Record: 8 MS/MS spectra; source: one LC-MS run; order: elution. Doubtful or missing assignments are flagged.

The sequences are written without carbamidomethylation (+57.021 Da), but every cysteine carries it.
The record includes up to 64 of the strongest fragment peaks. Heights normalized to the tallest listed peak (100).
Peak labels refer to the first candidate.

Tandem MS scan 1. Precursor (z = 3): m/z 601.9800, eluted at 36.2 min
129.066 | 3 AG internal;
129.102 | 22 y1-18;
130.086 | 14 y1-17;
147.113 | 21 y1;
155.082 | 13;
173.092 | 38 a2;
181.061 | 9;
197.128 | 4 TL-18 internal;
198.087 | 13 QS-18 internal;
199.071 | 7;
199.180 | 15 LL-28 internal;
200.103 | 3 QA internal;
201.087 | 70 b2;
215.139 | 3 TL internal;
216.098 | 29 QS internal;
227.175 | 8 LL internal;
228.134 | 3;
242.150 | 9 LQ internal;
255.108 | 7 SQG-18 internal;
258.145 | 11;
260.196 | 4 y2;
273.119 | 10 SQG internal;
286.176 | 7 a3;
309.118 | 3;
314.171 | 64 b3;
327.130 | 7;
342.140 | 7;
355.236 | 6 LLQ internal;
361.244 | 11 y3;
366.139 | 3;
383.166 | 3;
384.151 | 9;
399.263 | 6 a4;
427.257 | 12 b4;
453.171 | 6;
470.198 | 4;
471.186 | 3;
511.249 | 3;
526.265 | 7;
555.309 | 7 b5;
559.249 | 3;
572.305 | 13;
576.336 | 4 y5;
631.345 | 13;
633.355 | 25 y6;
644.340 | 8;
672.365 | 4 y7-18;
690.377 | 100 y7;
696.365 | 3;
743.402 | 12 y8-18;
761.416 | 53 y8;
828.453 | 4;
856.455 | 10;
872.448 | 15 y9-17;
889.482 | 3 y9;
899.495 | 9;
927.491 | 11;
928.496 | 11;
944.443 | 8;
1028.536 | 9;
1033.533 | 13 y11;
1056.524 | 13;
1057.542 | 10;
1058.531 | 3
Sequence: AELLQSQGSQAGGSQTLK at M+1 (highly likely, 90%)
Chemical formula: C74H127N23O29; Monoisotopic mass: 1801.9170 Da; Order taken from the database: A1-E2, S6-Q7, G8-S9, S14-Q15

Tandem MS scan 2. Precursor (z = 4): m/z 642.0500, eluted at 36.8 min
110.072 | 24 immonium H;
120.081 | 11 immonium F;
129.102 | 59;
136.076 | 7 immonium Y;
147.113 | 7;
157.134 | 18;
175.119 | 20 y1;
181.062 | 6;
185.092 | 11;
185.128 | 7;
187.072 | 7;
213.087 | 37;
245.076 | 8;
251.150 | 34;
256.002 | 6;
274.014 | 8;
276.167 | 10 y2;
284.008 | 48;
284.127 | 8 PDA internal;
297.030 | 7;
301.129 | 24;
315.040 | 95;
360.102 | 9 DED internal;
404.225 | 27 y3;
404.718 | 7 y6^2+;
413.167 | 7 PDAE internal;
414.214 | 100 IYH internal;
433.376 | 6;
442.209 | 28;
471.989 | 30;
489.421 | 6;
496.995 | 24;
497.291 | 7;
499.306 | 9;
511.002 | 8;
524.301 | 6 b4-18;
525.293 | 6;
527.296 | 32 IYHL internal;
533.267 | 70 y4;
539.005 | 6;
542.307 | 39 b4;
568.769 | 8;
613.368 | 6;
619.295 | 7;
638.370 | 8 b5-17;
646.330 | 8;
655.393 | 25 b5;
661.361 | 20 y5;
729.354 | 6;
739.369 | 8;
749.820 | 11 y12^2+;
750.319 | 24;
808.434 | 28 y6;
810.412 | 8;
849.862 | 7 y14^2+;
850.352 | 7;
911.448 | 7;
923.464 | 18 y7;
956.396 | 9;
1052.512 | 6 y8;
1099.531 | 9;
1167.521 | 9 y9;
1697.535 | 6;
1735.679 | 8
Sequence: KIYHLPDAESDEDEDFKEQTR (almost certain, 99%)
Chemical formula: C110H165N29O42; Monoisotopic mass: 2564.1667 Da; Order taken from the database: K1-H4, P6-D7, A8-E9, S10-E12

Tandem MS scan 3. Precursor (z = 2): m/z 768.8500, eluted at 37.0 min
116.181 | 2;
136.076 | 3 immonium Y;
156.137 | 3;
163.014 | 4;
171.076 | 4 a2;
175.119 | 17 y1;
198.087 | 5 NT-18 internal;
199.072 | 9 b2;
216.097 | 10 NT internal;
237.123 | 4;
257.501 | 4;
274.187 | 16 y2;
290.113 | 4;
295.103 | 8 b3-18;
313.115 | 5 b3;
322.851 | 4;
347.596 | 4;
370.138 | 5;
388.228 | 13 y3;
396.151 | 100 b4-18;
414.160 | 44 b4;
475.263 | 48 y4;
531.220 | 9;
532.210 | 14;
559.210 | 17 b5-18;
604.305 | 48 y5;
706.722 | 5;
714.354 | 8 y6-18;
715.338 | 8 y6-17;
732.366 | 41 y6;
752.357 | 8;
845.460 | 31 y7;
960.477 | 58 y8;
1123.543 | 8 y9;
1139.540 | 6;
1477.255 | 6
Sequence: (-17.03)-QSNTYDLQESNVR (almost certain, 99%)
Chemical formula: C63H97N19O26; Monoisotopic mass: 1535.6852 Da; Order taken from the database: Q1-S2

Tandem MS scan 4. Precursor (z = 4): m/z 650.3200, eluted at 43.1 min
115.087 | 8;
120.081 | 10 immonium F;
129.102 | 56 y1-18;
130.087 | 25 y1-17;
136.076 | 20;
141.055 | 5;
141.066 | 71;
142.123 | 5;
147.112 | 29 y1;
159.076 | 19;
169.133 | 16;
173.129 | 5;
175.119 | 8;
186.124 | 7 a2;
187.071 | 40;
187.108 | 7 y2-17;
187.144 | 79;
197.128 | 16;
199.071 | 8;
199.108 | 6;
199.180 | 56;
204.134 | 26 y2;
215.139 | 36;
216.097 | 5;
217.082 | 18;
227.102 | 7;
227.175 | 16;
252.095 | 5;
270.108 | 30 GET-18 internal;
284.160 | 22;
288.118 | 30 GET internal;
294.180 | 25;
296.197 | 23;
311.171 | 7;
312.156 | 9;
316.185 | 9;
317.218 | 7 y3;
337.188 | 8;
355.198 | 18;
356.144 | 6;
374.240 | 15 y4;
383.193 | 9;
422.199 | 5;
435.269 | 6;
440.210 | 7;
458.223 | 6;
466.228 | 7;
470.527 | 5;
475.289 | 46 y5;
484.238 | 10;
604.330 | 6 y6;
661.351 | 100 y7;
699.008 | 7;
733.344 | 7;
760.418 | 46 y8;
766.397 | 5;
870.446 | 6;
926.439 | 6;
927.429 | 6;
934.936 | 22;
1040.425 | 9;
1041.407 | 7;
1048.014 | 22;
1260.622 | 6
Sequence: VNRSIQQGFCFN(+0.98)ILCVGETGIGK (less likely, 30%) / VN(+0.98)RSIQQGFCFNILCVGETGIGK (less likely, 25%) / VNRSIQQ(+0.98)GFCFNILCVGETGIGK (less likely, 15%) / VNRSIQ(+0.98)QGFCFNILCVGETGIGK (less likely, 15%) / other (less likely, 15%)
The peaks do not settle the modification site.

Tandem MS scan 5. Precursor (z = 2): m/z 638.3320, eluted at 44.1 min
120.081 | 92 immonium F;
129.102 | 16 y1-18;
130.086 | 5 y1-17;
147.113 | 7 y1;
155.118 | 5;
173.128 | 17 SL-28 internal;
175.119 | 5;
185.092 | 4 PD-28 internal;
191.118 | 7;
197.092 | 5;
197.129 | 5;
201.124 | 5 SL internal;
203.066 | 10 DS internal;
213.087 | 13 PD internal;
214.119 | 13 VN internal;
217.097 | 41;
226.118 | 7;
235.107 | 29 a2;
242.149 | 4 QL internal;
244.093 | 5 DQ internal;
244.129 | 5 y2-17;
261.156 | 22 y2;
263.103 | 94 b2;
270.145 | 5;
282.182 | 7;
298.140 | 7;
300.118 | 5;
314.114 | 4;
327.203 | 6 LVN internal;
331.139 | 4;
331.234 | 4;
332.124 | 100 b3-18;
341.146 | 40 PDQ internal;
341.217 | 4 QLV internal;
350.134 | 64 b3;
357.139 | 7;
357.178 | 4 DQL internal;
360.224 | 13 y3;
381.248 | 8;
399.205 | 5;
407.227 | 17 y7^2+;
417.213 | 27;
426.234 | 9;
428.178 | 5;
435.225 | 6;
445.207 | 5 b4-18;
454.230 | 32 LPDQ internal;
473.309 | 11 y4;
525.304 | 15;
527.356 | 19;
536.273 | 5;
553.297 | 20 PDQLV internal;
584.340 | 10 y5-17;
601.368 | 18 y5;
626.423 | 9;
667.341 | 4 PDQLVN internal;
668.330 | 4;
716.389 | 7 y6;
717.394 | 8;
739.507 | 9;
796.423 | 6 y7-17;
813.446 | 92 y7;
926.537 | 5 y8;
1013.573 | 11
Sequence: FDSLPDQLVNK (almost certain, 99%)
Chemical formula: C57H90N14O19; Monoisotopic mass: 1274.6507 Da; Order taken from the database: F1-D2

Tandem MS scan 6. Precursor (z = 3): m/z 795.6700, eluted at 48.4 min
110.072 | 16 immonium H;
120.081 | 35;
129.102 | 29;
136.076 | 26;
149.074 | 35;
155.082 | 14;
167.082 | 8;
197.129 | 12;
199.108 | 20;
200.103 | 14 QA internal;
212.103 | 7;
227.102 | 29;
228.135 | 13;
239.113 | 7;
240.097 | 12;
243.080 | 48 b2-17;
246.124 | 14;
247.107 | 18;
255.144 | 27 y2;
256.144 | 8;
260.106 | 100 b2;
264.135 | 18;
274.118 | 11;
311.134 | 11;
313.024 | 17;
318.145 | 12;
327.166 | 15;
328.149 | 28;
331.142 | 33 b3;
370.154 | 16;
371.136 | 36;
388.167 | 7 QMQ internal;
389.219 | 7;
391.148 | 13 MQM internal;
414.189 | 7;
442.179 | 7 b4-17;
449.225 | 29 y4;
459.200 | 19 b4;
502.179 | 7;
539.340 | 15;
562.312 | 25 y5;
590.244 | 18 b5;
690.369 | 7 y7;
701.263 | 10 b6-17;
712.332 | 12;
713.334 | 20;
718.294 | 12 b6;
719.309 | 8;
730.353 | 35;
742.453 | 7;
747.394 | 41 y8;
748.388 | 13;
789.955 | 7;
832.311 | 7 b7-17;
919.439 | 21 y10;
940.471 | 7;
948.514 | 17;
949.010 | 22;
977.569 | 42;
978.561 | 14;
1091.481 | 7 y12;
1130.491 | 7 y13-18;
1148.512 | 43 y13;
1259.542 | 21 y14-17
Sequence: MQAQMQMQMQGGDGDGGALGHHV at M+1 (more likely than not, 80%) / MQAQMQMQ(+0.98)MQGGDGDGGALGHHV (less likely, 5%) / other (less likely, 15%)

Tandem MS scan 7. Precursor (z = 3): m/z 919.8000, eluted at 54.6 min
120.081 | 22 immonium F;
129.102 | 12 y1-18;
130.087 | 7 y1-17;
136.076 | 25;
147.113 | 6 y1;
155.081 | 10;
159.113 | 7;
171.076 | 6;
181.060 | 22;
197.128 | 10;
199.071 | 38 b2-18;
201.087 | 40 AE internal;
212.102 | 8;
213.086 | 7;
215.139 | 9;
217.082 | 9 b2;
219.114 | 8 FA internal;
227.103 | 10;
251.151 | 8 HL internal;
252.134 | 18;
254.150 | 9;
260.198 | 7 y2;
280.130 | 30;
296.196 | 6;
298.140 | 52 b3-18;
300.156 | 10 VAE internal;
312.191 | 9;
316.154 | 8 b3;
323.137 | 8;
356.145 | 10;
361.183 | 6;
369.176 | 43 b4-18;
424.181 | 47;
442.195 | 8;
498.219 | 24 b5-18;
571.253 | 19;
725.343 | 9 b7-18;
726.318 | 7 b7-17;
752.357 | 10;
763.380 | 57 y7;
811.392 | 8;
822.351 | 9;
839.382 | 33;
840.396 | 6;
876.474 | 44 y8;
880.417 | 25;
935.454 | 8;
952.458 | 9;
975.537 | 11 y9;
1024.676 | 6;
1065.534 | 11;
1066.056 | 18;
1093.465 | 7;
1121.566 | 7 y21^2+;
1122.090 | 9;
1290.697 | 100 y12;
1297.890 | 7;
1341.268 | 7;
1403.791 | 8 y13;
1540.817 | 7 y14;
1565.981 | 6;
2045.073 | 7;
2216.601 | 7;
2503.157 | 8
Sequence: ESVAEINGTMNAHLPFAVIGSTEELK (highly likely, 90%)
Chemical formula: C120H193N31O41S; Monoisotopic mass: 2756.3691 Da; Order taken from the database: E1-S2, A4-E5, I6-A12, P15-A17, G20-E24

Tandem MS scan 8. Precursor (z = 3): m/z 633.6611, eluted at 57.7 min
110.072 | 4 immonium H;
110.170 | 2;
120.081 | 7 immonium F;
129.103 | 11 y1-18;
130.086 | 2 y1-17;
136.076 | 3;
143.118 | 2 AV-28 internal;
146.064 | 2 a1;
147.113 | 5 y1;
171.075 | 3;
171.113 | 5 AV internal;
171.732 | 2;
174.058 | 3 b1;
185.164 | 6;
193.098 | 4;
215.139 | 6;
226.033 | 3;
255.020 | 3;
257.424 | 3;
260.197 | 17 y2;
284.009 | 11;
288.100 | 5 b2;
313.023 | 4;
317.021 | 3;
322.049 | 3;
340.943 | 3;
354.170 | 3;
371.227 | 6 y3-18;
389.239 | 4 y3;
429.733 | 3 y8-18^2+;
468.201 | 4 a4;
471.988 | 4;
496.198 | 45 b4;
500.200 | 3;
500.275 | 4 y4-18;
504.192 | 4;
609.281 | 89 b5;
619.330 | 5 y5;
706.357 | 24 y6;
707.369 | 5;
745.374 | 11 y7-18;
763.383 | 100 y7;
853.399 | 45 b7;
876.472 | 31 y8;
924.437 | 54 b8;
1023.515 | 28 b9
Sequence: (+42.01)-MNAHLPFAVIGSTEELK (almost certain, 99%)
Chemical formula: C85H135N21O26S; Monoisotopic mass: 1897.9608 Da; Order taken from the database: A3-H4, P6-F7, T13-E14

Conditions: The sample was obtained from Homo sapiens. Frag. method: HCD.